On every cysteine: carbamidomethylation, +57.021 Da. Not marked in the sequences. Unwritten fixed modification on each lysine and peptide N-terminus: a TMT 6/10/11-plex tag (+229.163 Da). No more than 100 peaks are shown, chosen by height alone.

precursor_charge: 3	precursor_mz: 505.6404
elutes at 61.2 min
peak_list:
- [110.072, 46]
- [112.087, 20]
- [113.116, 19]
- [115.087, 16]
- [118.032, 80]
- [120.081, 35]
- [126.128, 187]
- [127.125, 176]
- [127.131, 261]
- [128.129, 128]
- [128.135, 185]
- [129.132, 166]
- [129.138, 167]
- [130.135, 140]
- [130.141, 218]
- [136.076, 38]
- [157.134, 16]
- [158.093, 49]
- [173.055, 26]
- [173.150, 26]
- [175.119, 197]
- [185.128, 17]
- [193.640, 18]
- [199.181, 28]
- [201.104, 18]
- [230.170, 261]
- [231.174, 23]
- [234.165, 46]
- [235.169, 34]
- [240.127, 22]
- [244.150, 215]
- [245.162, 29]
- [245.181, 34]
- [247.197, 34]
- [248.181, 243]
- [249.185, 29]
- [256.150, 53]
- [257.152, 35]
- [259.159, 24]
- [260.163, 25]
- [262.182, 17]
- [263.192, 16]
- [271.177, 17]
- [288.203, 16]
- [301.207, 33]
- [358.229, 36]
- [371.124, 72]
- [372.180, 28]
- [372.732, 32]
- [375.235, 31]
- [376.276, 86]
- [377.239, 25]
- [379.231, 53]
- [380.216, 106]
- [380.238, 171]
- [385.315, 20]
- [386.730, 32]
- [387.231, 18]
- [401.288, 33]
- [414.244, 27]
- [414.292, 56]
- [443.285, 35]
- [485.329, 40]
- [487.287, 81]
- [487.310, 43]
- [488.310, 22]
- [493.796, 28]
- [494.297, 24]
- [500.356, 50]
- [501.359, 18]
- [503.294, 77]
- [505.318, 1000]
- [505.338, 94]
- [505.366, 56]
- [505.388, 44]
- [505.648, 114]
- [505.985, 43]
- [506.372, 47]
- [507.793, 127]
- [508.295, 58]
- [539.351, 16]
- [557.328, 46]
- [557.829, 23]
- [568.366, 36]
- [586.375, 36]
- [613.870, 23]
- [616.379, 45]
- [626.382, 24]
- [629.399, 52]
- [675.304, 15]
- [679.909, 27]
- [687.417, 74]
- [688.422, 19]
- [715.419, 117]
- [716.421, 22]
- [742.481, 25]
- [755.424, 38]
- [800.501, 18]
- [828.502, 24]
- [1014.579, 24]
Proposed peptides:
1. AIATELAIQTVR (near certain, 99%)
PTMs: only the fixed ones | Formula: C64[13C]4H120N17[15N]O20 | Bonds covered: 10 of 11 | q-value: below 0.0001 | Precursor neutral mass: 1513.899 Da
Peak assignments:
- intact tag, 230.170
- reporter, 127.131
- reporter, 130.141
- y1, 175.119
- reporter, 126.128
- reporter, 128.135
- reporter, 127.125
- reporter, 129.138
- reporter, 129.132
- reporter, 130.135
- reporter, 128.129
- b5, 715.419
- y4, 503.294
- y6, 687.417
- b2, 414.292
- y1-NH3, 158.093
- y5, 616.379
- b3, 485.329
- b4, 586.375
- b4-H2O, 568.366
- b1, 301.207
- y3, 375.235
- b6, 828.502
- intact tag iso1, 231.174
- b5 iso1, 716.421
- immonium R-NH3, 112.087
- y6 iso1, 688.422
- y7, 800.501

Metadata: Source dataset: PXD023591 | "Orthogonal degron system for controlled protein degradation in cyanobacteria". Derived from Synechococcus elongatus PCC 7942 = FACHB-805. The sample: strain: PCC 7942; method: TMT labelling, nanoLC-MS/MS Q Exactive HF-X, HCD DDA; mixed conditions: uninduced, 2 h induced, 4 h induced degron system (3 replicates each). Protein cleavage by trypsin.